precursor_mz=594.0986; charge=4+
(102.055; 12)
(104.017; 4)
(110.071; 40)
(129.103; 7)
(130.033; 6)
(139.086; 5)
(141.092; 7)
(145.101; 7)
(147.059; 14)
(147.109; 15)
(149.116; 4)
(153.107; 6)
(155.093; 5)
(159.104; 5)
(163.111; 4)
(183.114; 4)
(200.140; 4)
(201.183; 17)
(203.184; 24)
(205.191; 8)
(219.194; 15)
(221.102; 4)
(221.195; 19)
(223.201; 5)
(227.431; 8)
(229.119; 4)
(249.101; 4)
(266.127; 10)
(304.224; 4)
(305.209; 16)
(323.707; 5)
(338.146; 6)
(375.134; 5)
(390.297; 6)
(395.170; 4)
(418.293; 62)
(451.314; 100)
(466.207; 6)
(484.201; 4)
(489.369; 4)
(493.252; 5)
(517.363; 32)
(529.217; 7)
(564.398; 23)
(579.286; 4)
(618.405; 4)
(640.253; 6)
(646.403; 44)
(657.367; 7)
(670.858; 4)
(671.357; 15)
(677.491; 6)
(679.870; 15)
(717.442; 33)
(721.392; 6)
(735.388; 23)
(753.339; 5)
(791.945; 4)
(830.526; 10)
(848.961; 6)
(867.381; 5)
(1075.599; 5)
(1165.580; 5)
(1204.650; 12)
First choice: [iTRAQ8plex]-LVEALC[Propionamide]AEHQINLIK[iTRAQ8plex] (fair, 70%)
What each peak is: {"102.055": "imm(E)", "110.071": "imm(H)", "229.119": "int(VE)", "305.209": "intact tag", "338.146": "int(AEH)", "375.134": "int(C[Propionamide]AE)", "390.297": "a1", "418.293": "b1", "451.314": "y1", "489.369": "a2", "493.252": "int(HQIN)", "517.363": "b2", "564.398": "y2", "618.405": "a3", "646.403": "b3", "671.357": "b9^2+", "677.491": "y3", "717.442": "b4", "735.388": "b10^2+", "830.526": "b5", "848.961": "b12^2+", "1075.599": "b7", "1204.650": "b8"}

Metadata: Sample source (organism): Capra hircus. Conditions of this sample: strain: Anhui white goat; material: ovary; itraq mix: prepubertal and pubertal ovaries. enzyme=trypsin. The mass spectrometer was Q Exactive HF.